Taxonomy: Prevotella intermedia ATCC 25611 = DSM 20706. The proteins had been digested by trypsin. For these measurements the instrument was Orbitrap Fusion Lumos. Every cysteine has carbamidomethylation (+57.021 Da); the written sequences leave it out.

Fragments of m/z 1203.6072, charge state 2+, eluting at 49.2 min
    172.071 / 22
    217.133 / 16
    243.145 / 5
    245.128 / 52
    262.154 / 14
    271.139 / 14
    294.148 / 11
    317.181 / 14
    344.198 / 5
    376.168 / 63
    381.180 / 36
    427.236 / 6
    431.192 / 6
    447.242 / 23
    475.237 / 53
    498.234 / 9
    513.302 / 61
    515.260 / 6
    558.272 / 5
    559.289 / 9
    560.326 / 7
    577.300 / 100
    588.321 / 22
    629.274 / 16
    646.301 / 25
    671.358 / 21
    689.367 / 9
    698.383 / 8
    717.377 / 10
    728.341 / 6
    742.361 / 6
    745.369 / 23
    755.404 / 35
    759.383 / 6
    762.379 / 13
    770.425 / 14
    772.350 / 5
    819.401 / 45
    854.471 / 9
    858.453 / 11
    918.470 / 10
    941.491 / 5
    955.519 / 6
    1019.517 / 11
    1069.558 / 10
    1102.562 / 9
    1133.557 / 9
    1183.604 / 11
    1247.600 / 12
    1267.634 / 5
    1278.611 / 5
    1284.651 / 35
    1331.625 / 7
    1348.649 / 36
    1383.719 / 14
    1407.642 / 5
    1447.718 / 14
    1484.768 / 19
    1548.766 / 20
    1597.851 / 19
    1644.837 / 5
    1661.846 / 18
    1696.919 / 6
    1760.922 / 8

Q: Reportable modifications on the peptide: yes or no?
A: Yes, the peptide bears oxidation on M22.

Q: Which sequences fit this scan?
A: GNVPFMVLTVTNNTVGGQPVSM(ox)K
Reliability: firm

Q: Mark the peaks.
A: 294.148 = y2, 381.180 = y3, 577.300 = y5, 762.379 = y7, 819.401 = y8, 918.470 = y9, 1019.517 = y10, 1133.557 = y11, 1247.600 = y12, 1348.649 = y13, 1447.718 = y14, 1548.766 = y15, 1661.846 = y16, 1760.922 = y17, 172.071 = b2, 271.139 = b3, 515.260 = b5, 646.301 = b6, 745.369 = b7, 858.453 = b8, 1644.837 = b16, 317.181 = y3-CH4SO, 513.302 = y5-CH4SO, 559.289 = y5-H2O, 698.383 = y7-CH4SO, 755.404 = y8-CH4SO, 854.471 = y9-CH4SO, 955.519 = y10-CH4SO, 1069.558 = y11-CH4SO, 1183.604 = y12-CH4SO, 1284.651 = y13-CH4SO, 1331.625 = y13-NH3, 1383.719 = y14-CH4SO, 1484.768 = y15-CH4SO, 1597.851 = y16-CH4SO, 1696.919 = y17-CH4SO, 498.234 = b5-NH3, 629.274 = b6-NH3, 728.341 = b7-NH3, 941.491 = b9-H2O, 243.145 = a3, 717.377 = a7, 217.133 = PF-CO internal, 245.128 = PF internal, 344.198 = VPF internal, 376.168 = PFM internal, 431.192 = PVSM(ox) internal, 475.237 = VPFM internal, 588.321 = PFMVL internal, 689.367 = PFMVLT internal

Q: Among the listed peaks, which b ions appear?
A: b2, b3, b5, b6, b7, b8 and b16.